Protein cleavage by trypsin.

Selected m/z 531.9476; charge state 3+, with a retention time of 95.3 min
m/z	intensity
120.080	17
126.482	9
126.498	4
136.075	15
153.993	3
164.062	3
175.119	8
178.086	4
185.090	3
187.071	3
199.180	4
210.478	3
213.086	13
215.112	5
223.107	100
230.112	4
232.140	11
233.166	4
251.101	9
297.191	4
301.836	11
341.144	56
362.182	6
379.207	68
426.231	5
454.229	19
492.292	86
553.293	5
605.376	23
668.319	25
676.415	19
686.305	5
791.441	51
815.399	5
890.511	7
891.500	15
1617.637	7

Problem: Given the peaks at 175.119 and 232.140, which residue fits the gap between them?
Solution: Observed 57.021, residue mass 57.021, matched to glycine (G).

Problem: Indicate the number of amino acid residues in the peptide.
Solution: 14 residues long.

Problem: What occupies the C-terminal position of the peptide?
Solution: R, arginine.

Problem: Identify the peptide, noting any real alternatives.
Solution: SYPDQLVDAIIFGR - 99%

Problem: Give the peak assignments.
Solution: 120.080 = immonium F | 136.075 = immonium Y | 175.119 = y(1) | 185.090 = internal PD-CO | 187.071 = internal DA | 213.086 = internal PD | 215.112 = y(2)-NH3 | 223.107 = a(2) | 232.140 = y(2) | 251.101 = b(2) | 341.144 = internal PDQ | 362.182 = y(3)-NH3 | 379.207 = y(3) | 454.229 = internal PDQL | 492.292 = y(4) | 553.293 = internal PDQLV | 605.376 = y(5) | 668.319 = internal PDQLVD | 676.415 = y(6) | 686.305 = b(6)-H2O | 791.441 = y(7) | 890.511 = y(8)

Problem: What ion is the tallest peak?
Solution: At m/z 223.107: a(2), corresponding to the first 2 residues (SY), charge 1+, minus CO.

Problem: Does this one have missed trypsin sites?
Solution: Count: 0.